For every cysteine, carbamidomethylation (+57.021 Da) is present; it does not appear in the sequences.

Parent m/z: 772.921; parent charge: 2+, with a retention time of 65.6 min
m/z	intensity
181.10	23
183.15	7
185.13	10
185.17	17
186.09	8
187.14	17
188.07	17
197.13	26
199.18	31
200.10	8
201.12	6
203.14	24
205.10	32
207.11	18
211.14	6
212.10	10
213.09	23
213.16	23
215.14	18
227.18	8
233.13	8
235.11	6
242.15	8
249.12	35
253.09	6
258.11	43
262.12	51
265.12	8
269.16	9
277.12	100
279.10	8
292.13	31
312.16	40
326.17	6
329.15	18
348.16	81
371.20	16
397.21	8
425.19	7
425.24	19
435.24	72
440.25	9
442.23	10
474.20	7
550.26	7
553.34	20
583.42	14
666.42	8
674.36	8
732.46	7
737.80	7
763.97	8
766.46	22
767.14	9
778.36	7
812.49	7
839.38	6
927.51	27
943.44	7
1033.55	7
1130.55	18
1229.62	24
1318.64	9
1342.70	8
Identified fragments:
203.14,y2
258.11,b3
371.20,b4
442.23,b5
1130.55,b11
1229.62,b12
1342.70,b13
185.13,y2-H2O
Match: GAELANSFKPDVIIA
Est. probability: 0.85
PTMs: none
Theoretical neutral mass: 1543.8246 Da
Bonds covered: 6 of 14
Specificity: one end was not made by the enzyme

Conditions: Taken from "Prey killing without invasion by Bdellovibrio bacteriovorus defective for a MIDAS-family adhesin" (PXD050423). Sample details: organism: Escherichia coli prey with Bdellovibrio bacteriovorus predator; strain: B. bacteriovorus HD100 Δbd0875 on E. coli S17-1; material: empty bdelloplasts enriched by Percoll gradient; genotype: predator deletion of bd0875 (MIDAS adhesin). Digestion protease: trypsin. Data were collected with HCD fragmentation on Q Exactive.